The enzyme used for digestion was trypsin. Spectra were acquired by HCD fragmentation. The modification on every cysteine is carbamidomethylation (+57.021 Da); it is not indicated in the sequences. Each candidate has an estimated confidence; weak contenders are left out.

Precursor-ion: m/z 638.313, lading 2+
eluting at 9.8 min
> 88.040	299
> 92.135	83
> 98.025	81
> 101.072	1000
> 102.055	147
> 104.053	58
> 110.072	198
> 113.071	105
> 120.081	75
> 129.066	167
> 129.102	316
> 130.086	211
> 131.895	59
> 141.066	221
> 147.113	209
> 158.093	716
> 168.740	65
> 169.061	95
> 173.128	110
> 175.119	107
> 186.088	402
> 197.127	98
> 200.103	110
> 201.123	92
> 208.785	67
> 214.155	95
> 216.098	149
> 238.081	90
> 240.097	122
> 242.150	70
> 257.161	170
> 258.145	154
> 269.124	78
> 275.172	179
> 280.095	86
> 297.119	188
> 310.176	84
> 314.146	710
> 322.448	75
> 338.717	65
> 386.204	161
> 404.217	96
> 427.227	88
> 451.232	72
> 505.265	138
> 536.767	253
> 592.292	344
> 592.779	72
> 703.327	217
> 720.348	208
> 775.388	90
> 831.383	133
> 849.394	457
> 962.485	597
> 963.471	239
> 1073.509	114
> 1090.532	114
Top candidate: NAQLEQSTEQK - 99%
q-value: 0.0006
Neutral mass: 1274.611 Da
Termini: one end was not made by the enzyme
Explained peaks: 101.072 [Q immonium], 102.055 [E immonium], 129.102 [y1-H2O], 130.086 [y1-NH3], 147.113 [y1], 158.093 [a2], 169.061 [b2-NH3], 186.088 [b2], 200.103 [int AQ], 214.155 [int QL-CO], 216.098 [int QS], 242.150 [int QL], 257.161 [y2-H2O], 258.145 [y2-NH3], 275.172 [y2], 297.119 [b3-NH3], 314.146 [b3], 386.204 [y3-H2O], 404.217 [y3], 427.227 [b4], 505.265 [y4], 536.767 [y9-H2O 2+], 592.292 [y5], 703.327 [y6-NH3], 720.348 [y6], 831.383 [y7-H2O], 849.394 [y7], 962.485 [y8], 1073.509 [y9-NH3], 1090.532 [y9]